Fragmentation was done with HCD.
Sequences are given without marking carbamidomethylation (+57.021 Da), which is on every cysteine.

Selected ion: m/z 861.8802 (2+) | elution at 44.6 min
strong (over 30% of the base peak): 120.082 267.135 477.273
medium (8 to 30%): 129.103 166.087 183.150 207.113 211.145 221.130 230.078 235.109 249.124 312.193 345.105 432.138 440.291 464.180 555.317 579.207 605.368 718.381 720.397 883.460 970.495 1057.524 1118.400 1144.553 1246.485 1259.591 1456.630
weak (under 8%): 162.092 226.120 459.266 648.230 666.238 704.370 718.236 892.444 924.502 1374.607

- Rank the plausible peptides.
  FSNDDSSSYDKPITF
Chance of being right: 0.99
Alternative assignments: n/a

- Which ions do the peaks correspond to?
  imm F = 120.08 | y1 = 166.09 | int. PI-CO = 183.15 | a2 = 207.11 | int. PI = 211.15 | int. ND = 230.08 | b2 = 235.11 | y2-H2O = 249.12 | y2 = 267.14 | int. PIT = 312.19 | int. NDD = 345.11 | int. SNDD = 432.14 | int. KPIT = 440.29 | y4-H2O = 459.27 | b4 = 464.18 | y4 = 477.27 | b5 = 579.21 | y5 = 605.37 | b6-H2O = 648.23 | b6 = 666.24 | y6 = 720.40 | y7 = 883.46 | y8 = 970.50 | y9 = 1057.52 | b10 = 1118.40 | y10 = 1144.55 | b11 = 1246.49 | y11 = 1259.59 | y12 = 1374.61 | b13 = 1456.63